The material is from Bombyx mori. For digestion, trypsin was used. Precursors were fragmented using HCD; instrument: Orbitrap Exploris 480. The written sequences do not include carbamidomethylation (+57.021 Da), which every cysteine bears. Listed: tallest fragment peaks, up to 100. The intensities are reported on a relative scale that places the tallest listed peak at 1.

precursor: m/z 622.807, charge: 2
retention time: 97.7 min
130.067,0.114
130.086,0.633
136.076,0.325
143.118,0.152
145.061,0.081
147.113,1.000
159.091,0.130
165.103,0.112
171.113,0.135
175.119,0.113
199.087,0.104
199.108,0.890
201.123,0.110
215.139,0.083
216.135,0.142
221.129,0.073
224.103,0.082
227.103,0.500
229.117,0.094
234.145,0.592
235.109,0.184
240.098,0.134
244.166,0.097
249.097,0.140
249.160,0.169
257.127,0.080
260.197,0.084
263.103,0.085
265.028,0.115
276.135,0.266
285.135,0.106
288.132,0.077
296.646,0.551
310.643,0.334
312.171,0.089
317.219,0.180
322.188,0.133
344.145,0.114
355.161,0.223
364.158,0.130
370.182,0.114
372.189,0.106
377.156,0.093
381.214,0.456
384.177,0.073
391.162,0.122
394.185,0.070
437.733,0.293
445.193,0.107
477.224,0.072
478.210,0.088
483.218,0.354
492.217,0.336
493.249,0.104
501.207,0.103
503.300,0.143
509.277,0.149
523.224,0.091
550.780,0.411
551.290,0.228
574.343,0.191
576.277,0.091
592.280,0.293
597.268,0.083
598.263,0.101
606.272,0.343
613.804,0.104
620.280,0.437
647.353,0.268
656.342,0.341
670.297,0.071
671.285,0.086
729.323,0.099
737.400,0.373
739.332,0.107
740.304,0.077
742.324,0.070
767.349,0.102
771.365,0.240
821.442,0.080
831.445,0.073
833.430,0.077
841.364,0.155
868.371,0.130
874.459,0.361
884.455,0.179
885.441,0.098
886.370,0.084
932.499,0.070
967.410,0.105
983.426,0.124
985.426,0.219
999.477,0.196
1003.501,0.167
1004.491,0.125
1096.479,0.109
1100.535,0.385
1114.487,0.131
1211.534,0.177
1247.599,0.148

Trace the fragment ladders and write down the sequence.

Converting the precursor at m/z 622.807 (2+) to neutral mass gives 1243.599 Da.

y series, read from the C-terminus, beginning at water plus a proton (19.018):
y1 147.113: +128.095 = K
y2 260.197: +113.084 = L/I
y3 317.219: +57.022 = G
y4 503.300: +186.081 = W
y6 737.400: +234.100 = a gap that fits A + Y, or F + S, or H + P (order open)
y7 874.459: +137.059 = H
y8 1003.501: +129.042 = E
Intact peptide (MH+) less the final y ion: 241.11 = an unassigned stretch

Start at 1.007 (a proton) and follow the b series from the N-terminus:
b2 145.061: +144.054 = a gap that fits G + S (order open)
b 671.285: +526.224 = an unassigned stretch
b 742.324: +71.039 = A
b 985.426: +243.102 = a gap that fits D + K, or D + Q, or E + N, or G + W (order open)
The whole peptide (MH+ - H2O) lies 241.17 above the last b ion, matching a gap that fits K + L/I (order open)

Joining the ladders at b 145.061 and y 1003.501: 97.05 = P
Joining the ladders at b 671.285 and y 737.400: 163.07 = Y

Reading, N- to C-terminus: [gap 144.054]PEHYAWGLK (unresolved stretches are given as masses). Any L could be I.

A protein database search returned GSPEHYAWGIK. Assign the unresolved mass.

GS accounts for the 144.054 gap (calc. 144.053).
Calculated mass 1243.599 Da; observed 1243.599 Da.

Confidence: 99%
Identified fragments:
- 147.113: y1
- 130.086: y1-NH3
- 550.780: y9 2+
- 737.400: y6
- 874.459: y7
- 136.076: immonium Y
- 437.733: y7 2+
- 985.426: b9
- 317.219: y3
- 1003.501: y8
- 503.300: y4
- 159.091: immonium W
- 967.410: b9-H2O
- 493.249: y8-H2O 2+
- 613.804: precursor-H2O 2+
- 501.207: internal EHYA
- 598.263: internal PEHYA
- 478.210: internal YAWG
- 671.285: b6
- 260.197: y2
- 224.103: b3-H2O
- 145.061: b2
- 742.324: b7